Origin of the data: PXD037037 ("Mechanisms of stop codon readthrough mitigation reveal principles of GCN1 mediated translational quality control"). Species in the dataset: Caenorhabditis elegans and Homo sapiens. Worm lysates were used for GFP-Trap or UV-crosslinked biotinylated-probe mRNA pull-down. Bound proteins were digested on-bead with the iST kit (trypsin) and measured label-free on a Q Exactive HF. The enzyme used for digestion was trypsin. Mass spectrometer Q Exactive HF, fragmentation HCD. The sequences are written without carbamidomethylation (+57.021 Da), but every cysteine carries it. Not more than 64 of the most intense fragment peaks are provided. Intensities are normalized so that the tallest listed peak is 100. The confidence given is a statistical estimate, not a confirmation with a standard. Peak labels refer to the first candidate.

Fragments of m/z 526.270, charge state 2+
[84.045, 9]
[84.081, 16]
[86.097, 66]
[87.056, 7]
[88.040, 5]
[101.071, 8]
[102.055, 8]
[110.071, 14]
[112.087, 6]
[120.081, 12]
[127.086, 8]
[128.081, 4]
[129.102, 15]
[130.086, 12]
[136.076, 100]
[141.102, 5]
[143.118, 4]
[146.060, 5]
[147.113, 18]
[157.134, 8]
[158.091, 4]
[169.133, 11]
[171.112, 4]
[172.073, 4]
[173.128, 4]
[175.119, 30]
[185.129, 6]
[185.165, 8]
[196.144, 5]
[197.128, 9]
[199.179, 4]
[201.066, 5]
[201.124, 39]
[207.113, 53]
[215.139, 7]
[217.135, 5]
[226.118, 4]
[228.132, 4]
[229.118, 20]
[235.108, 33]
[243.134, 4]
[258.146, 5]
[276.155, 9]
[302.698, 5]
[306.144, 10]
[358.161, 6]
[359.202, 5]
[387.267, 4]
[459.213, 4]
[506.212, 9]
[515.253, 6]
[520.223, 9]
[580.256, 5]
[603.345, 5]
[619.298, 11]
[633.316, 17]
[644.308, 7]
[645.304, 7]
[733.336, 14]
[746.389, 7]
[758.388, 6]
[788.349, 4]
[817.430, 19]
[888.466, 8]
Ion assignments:
147.113,y1
276.155,y2
520.223,y4
746.389,y6
817.430,y7
888.466,y8
235.108,b2
306.144,b3
129.102,y1-H2O
130.086,y1-NH3
258.146,y2-H2O
207.113,a2
157.134,internal AI-CO
185.129,internal AI
201.124,internal LD-CO
229.118,internal LD
358.161,internal LDE
84.045,imm E-H2O
84.081,imm K-NH3
86.097,imm L/I
88.040,imm D
102.055,imm E
136.076,imm Y
Putative peptide: YAAILDEEK
Confidence: 99%
Alternatives: nothing close
Bond coverage: 6 of 8 | Source protein: Intermediate filament protein ifb-2 (ifb-2, Q19286) | Location: 160-168 | Precursor neutral mass: 1050.525 Da | Order not shown by the fragments: D6-E7